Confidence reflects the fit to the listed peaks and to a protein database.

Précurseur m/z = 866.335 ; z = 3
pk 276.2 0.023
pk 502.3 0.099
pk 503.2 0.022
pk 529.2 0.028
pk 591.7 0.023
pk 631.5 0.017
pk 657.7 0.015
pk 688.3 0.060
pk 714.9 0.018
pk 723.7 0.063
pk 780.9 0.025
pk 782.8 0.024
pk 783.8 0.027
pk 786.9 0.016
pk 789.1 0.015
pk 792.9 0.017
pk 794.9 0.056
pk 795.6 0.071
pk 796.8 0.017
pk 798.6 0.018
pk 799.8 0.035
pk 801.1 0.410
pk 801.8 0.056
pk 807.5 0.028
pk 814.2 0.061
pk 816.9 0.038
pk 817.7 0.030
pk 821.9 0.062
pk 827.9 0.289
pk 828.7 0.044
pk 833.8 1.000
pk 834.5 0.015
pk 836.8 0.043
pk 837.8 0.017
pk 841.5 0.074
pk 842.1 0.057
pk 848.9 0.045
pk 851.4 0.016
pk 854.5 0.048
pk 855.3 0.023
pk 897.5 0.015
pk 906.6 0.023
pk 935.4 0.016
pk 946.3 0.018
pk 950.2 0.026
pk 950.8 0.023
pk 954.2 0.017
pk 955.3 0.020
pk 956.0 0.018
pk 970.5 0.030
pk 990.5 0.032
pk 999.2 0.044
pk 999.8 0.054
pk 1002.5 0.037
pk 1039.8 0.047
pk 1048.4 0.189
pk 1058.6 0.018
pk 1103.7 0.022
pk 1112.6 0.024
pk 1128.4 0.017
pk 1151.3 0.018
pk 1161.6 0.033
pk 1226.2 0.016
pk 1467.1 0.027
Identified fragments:
276.2 y2
502.3 y4
503.2 y4 iso1
529.2 b5
688.3 y6
807.5 b14 2+
833.8 parent-H3PO4 3+
848.9 b15-H3PO4 2+
906.6 b16-H3PO4 2+
955.3 b16 2+
970.5 y16 2+
999.8 b18-H3PO4 2+
1002.5 b9
1048.4 b18 2+
1161.6 b20 2+
Call: SRDAVETNEKSNDS[+79.9663]T[+79.9663]DGEPEEK
Confidence: 0.40
Close rivals: SRDAVETNEKS[+79.9663]NDS[+79.9663]TDGEPEEK, 0.30; SRDAVETNEKS[+79.9663]NDST[+79.9663]DGEPEEK, 0.20
Organism: Mus musculus

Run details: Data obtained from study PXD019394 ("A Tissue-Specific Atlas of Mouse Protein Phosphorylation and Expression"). The sample under study is from Mus musculus. Sample details: run type: fraction series; material: testis; extract: phosphopeptides, SCX-IMAC enrichment; fraction: 12. Enzyme: trypsin. Fragmentation was carried out by CID, with LTQ Orbitrap as the instrument. Expect fragment mass errors of up to 0.5 m/z.